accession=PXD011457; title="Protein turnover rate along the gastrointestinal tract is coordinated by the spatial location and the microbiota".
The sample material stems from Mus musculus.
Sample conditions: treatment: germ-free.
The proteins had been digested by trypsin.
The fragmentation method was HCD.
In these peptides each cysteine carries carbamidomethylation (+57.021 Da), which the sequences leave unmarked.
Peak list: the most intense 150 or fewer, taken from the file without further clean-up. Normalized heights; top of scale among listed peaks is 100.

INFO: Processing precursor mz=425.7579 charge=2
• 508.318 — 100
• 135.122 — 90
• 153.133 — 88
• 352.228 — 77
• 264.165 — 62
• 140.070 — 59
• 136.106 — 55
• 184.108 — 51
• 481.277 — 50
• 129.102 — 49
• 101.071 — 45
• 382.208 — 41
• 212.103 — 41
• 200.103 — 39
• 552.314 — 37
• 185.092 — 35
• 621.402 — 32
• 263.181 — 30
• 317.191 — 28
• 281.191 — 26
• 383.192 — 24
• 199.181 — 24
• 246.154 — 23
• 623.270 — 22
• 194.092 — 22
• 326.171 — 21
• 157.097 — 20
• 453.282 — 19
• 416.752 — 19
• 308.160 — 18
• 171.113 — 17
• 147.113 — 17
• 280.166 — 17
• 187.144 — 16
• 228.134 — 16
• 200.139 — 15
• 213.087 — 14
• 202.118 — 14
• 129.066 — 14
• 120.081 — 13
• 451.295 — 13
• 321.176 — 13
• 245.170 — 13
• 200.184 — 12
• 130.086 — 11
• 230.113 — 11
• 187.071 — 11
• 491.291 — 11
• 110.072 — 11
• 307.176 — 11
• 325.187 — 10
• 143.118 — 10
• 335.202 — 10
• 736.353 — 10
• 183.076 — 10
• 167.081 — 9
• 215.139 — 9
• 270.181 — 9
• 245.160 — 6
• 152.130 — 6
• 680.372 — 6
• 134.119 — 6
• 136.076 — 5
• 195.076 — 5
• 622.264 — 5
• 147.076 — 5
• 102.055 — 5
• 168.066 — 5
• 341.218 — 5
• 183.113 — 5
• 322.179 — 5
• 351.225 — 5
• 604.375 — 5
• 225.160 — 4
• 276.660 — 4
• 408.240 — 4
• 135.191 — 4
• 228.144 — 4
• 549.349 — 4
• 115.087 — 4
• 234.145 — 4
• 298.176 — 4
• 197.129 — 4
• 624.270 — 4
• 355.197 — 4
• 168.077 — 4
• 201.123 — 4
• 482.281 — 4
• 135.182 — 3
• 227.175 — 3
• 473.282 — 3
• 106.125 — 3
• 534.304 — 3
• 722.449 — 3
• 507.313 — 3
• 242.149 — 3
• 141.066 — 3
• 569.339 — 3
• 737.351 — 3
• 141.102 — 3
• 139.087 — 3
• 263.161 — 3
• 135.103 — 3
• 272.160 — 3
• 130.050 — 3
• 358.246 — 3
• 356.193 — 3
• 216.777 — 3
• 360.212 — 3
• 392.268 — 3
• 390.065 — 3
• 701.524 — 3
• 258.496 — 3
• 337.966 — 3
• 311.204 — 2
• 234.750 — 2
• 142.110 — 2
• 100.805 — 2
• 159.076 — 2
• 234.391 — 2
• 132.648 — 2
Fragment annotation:
ion	m/z
y1	153.133
y2	281.191
y3	352.228
y4	451.295
y5	508.318
y6	621.402
y6^2+	311.204
y7	722.449
b2	230.113
y1-H2O	135.122
y1-NH3	136.106
y2-H2O	263.181
y2-NH3	264.165
y3-NH3	335.202
y5-NH3	491.291
y6-NH3	604.375
b2-H2O	212.103
b2-NH3	213.087
b3-H2O	325.187
b3-NH3	326.171
b4-H2O	382.208
b4-NH3	383.192
b5-H2O	481.277
b6-H2O	552.314
b7-H2O	680.372
a1	101.071
a2	202.118
prec-H2O^2+	416.752
internal-GV-CO	129.102
internal-LG-CO	143.118
internal-GV	157.097
internal-LG	171.113
internal-TL-CO	187.144
internal-TL-H2O	197.129
internal-AQ	200.103
internal-TL	215.139
internal-GVA	228.134
internal-LGV	270.181
internal-TLG	272.160
internal-LGVA	341.218
internal-GVAQ	356.193
b5-H2O iso1	482.281
Best match: QTLGVAQK[Label:13C(6)] - confident
Modified residues: a heavy SILAC label on K8
Error: -0.4 ppm
Share of listed intensity explained: 63%
Bonds covered: 7 of 7
Protein match: Mitochondrial adenyl nucleotide antiporter SLC25A24 (Slc25a24, Q8BMD8)
Neutral mass: 849.501 Da
Residues whose order the peaks leave open: none